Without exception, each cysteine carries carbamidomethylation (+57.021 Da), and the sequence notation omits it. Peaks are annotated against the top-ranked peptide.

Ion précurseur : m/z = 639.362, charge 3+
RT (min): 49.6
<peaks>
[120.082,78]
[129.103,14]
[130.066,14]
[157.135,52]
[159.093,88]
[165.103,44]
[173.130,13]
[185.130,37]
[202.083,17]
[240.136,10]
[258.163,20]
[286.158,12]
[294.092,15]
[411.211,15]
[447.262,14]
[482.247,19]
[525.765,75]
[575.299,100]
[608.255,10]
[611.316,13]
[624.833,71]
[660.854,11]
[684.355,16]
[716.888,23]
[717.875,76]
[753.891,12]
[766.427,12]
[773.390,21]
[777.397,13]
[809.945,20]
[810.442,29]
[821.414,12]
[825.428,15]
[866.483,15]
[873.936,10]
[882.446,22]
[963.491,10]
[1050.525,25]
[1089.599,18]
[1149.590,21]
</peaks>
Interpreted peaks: [(1089.599, "y(9)"), (716.888, "y(12) 2+"), (766.427, "y(13) 2+"), (809.945, "y(14) 2+"), (866.483, "y(15) 2+"), (185.130, "b(2)"), (129.103, "y(1)-H2O"), (157.135, "a(2)"), (810.442, "y(14) 2+ iso1")]
Candidates:
  ALLSVTELTVDRETLQK (90%)
Calculated mass: 1915.0626 Da | Share of listed intensity explained: 20% | Bond coverage: 5 of 16 | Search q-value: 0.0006 | Precursor neutral mass: 1915.064 Da | Stretches of unproven order: A1-L2, T6-L8, T9-K17

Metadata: Sampled organism(s): Trichoplusia ni. Sample conditions: strain: High Five cells; material: purified recombinant human UBR4/KCMF1/CALM1 complex with copurified insect proteins; extract: HisTrap affinity and size-exclusion purification. Peptides were generated by digestion with trypsin. Fragmentation: HCD; instrument: Orbitrap Exploris 480.